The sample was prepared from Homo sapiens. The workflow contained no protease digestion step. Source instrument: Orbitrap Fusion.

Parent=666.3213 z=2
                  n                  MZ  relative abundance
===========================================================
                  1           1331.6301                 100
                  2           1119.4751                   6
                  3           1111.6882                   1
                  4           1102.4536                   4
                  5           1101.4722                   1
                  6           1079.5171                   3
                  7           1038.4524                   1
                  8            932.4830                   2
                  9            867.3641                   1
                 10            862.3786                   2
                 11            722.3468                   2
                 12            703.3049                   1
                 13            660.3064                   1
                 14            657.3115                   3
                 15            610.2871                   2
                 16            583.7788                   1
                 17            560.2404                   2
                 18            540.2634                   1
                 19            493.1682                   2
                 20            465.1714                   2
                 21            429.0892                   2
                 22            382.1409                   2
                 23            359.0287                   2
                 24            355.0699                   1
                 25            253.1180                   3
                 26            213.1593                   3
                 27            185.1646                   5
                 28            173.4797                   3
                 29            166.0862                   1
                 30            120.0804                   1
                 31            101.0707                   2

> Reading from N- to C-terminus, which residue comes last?
F, phenylalanine.

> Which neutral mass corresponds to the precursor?
The neutral mass is 1330.628 Da, from (m/z − 1.00728) × 2.

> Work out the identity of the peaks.
101.0707	immonium Q
120.0804	immonium F
166.0862	y1
185.1646	a2
213.1593	b2
253.1180	y2
382.1409	y3-H2O
540.2634	b9²⁺
560.2404	y9²⁺
583.7788	b10²⁺
610.2871	y5
657.3115	precursor-H2O²⁺
722.3468	b6
862.3786	y7
932.4830	b8
1079.5171	b9
1101.4722	y9-H2O
1102.4536	y9-NH3
1119.4751	y9
1331.6301	precursor

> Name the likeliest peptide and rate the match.
IVQEDHPIM(ox)SF, secure, 99%

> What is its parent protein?
WD repeat-containing protein 26 (WDR26, Q9H7D7), residues 522 to 532.